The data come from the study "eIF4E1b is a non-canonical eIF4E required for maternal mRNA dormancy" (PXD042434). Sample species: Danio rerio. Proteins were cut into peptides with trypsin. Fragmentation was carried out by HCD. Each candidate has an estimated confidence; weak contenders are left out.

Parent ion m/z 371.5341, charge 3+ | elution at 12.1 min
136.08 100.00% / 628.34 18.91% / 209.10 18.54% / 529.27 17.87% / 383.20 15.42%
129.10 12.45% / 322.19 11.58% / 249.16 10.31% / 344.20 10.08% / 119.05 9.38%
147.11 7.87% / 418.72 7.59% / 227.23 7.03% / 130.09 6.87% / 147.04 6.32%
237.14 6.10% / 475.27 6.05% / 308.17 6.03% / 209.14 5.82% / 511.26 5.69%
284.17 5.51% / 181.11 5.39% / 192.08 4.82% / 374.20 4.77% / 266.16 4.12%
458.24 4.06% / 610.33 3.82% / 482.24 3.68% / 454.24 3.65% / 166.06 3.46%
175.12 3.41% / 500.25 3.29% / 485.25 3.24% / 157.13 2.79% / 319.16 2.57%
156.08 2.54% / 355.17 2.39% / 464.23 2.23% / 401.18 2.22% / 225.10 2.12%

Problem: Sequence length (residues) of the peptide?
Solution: Number of residues: 10.

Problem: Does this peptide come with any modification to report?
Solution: No reportable modification.

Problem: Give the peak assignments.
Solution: y1 at 147.11; y2 at 284.17; y4 at 458.24; y5 at 529.27; y6 at 628.34; y7^2 at 383.20; y8^2 at 418.72; y9^2 at 475.27; b4 at 485.25; y1-H2O at 129.10; y1-NH3 at 130.09; y2-H2O at 266.16; y5-H2O at 511.26; y6-H2O at 610.33; y7-H2O^2 at 374.20; a2 at 249.16; int AH-CO at 181.11; int AH at 209.10; int HV-CO at 209.14; int SH at 225.10; int HV at 237.14; int AHV at 308.17; int LAH at 322.19; immonium Y at 136.08

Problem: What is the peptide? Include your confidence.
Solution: YLAHVASSHK [99%]

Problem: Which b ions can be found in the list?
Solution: b4.

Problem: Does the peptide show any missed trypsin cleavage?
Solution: No.